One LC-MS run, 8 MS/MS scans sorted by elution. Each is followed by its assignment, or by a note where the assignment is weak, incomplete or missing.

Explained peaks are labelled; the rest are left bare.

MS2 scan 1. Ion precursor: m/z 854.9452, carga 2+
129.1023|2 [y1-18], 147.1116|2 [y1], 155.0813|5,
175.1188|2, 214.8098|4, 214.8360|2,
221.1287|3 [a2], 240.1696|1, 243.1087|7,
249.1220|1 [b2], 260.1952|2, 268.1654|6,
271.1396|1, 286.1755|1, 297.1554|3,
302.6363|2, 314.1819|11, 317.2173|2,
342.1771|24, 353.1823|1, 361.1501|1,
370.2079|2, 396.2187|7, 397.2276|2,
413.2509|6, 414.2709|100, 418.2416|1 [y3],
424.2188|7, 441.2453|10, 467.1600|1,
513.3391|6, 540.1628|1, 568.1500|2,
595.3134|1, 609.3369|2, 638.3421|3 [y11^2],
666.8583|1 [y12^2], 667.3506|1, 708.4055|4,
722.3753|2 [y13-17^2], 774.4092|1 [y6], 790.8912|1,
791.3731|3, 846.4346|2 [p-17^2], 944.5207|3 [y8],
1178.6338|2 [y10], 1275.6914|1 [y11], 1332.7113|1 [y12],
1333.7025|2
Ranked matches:
1) TFQGPPHGIQVERDK, 90%
Error: +3.8 ppm

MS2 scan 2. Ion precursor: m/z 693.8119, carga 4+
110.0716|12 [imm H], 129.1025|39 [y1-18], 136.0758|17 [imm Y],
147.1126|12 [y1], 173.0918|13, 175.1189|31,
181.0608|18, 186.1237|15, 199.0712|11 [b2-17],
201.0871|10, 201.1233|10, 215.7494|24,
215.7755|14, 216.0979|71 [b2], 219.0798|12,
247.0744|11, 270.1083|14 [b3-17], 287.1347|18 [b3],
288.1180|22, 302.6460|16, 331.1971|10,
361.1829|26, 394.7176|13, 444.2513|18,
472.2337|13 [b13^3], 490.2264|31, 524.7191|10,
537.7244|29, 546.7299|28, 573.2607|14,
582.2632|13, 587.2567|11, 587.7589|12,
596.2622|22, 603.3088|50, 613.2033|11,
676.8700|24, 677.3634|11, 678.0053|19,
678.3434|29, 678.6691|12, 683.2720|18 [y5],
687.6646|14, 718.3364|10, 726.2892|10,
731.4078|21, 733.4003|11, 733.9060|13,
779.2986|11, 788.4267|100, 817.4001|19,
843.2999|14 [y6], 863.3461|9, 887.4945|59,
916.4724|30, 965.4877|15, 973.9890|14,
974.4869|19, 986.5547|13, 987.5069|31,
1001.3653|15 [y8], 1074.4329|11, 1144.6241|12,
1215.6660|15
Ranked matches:
1) SQAETGEIKGHYLNATAGTC[Carbamidomethyl]EEM[Oxidation]MK, 45%
2) SQAETGEIKGHYLNATAGTC[Carbamidomethyl]EEMM[Oxidation]K, 45%

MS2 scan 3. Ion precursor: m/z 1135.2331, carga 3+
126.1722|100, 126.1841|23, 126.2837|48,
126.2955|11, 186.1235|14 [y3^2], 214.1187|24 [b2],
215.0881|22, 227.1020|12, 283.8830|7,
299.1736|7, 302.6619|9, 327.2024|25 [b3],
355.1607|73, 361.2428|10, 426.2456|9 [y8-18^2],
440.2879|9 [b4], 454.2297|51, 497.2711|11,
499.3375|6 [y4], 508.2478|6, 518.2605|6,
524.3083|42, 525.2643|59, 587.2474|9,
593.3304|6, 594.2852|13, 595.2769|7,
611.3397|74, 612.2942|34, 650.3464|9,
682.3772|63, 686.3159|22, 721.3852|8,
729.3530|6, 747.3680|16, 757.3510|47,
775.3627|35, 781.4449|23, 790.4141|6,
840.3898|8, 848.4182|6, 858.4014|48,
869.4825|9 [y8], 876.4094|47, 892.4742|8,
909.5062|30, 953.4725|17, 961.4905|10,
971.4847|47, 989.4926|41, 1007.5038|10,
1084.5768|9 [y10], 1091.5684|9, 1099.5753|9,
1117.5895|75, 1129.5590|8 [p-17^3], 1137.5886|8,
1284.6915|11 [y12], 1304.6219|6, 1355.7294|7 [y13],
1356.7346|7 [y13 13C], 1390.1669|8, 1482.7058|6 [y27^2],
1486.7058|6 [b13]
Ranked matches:
1) NVIIWGNHSSSQYPDVNHATVNTPSGEKPVR, 90%
Error: +2.0 ppm

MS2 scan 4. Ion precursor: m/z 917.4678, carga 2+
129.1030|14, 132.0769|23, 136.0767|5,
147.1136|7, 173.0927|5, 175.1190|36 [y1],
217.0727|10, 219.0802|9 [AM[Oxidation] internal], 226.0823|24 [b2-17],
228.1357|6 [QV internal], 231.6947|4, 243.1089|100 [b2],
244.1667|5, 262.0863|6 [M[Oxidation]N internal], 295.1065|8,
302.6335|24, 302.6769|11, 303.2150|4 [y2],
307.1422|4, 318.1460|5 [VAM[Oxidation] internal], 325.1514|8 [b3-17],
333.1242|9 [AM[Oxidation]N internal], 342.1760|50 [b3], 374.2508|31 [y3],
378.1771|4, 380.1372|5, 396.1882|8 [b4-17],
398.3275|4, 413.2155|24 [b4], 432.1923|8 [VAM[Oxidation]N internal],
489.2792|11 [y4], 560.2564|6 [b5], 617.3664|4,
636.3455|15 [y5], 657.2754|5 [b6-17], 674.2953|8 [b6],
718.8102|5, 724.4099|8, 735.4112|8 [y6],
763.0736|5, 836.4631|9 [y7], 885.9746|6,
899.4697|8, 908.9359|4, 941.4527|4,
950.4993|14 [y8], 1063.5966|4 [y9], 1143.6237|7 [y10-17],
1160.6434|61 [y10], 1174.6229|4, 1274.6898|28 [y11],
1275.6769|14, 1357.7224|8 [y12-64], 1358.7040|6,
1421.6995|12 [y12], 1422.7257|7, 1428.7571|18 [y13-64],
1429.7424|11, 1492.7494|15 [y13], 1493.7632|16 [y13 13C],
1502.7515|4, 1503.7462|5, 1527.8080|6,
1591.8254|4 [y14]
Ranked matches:
1) NQVAM[Oxidation]NPINTVFDAKR, 99%
Error: +0.4 ppm

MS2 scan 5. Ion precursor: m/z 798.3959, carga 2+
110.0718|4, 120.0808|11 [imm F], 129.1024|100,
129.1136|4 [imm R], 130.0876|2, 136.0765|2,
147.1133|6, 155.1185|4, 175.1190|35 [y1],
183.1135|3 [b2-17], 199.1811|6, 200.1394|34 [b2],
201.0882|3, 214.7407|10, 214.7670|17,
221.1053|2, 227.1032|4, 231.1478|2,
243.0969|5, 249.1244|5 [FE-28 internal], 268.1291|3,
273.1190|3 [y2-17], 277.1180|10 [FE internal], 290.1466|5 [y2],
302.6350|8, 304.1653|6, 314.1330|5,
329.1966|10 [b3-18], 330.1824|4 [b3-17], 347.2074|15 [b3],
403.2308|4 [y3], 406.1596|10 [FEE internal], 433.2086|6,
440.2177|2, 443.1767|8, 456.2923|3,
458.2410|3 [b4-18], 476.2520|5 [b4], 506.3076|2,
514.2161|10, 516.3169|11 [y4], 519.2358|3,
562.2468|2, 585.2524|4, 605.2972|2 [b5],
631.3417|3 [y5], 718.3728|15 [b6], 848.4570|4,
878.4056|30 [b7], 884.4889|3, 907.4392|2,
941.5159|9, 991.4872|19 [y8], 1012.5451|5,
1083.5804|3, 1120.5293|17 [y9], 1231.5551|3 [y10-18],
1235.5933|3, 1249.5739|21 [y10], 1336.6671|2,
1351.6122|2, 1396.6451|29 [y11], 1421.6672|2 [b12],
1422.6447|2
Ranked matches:
1) AKFEELC[Carbamidomethyl]SDLIDR, 50%
2) AKFEELC[Carbamidomethyl]SDLLDR, 50%

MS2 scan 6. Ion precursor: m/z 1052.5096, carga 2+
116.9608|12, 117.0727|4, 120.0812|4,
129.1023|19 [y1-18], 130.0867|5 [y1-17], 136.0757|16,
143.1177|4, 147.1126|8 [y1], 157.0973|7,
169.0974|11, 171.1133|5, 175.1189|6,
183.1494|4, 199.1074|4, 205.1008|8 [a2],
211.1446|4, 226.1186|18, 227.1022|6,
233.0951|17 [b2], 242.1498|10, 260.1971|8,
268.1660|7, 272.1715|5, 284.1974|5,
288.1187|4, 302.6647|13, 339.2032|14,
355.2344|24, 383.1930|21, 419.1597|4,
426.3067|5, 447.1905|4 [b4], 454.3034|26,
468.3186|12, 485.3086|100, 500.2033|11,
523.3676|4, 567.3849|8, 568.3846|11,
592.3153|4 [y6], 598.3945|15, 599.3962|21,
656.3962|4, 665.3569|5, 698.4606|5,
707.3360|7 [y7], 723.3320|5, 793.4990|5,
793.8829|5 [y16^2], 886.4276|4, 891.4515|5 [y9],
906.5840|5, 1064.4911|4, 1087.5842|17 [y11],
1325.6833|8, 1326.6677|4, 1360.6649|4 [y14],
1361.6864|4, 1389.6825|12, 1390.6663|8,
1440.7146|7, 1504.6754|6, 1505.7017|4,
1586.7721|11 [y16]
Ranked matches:
1) TMVDAPEGTDPVAIDLGSMGK, 90%
Error: +8.7 ppm

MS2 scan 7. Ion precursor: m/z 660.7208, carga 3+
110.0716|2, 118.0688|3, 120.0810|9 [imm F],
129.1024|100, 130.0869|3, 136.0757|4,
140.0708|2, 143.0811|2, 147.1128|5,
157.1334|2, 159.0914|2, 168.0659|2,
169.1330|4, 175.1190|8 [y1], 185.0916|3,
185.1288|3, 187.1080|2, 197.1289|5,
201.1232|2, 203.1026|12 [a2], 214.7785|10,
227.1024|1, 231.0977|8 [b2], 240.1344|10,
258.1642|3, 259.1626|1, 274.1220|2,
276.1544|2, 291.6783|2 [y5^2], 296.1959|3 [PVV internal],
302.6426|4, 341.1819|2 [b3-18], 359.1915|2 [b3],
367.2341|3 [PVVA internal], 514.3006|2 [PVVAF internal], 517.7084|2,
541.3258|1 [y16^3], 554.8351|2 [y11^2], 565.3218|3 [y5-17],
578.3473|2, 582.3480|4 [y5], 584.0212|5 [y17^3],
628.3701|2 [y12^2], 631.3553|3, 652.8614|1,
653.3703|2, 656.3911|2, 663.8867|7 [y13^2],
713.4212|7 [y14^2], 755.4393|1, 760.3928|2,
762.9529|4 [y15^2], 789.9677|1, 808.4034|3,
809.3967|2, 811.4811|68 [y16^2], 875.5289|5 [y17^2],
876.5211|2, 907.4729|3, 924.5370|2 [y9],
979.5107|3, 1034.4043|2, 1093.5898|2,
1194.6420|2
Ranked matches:
1) TEKPVVAFIAGLTAPPGRR, 99%
Error: +4.5 ppm

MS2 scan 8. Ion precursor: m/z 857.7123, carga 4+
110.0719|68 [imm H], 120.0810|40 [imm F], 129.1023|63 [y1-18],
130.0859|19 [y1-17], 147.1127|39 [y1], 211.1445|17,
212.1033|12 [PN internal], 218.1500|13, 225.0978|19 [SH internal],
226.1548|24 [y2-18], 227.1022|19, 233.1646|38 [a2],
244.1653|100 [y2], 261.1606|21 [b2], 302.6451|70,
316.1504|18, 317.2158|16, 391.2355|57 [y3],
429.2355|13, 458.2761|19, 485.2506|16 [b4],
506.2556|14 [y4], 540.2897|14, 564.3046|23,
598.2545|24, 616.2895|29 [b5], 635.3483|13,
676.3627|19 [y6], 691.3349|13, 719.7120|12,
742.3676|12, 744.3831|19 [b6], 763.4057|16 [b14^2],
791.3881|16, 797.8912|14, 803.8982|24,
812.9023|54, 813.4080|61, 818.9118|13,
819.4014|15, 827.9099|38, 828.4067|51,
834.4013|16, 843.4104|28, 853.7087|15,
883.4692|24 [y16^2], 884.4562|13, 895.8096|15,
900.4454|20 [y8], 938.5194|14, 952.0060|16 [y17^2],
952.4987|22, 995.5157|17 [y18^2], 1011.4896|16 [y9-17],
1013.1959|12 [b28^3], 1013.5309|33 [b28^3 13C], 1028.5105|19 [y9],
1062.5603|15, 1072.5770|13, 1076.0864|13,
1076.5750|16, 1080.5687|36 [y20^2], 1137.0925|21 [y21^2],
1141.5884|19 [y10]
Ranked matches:
1) IFSHMKPNSILGLSHGFLLGHLQSHGLDFPK, 99%
Error: +5.2 ppm

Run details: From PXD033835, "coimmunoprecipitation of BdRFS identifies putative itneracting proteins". Sampled organism(s): Brachypodium distachyon. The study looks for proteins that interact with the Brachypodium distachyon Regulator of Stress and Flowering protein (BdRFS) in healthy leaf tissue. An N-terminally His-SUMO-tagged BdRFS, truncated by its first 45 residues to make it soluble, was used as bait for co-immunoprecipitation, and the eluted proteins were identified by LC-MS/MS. Co-IP eluates run briefly on 12.5% SDS-PAGE, excised as single band, reduced, alkylated, in-gel trypsin digested; nanoLC on C18 PepMap 25 cm, 30 min gradient; Q Exactive HF-X top-15 DDA with HCD. The sample: material: leaf; health: healthy; extract: co-immunoprecipitation eluate, in-gel trypsin digest. Cleavage enzyme: trypsin. Fragmentation method: HCD.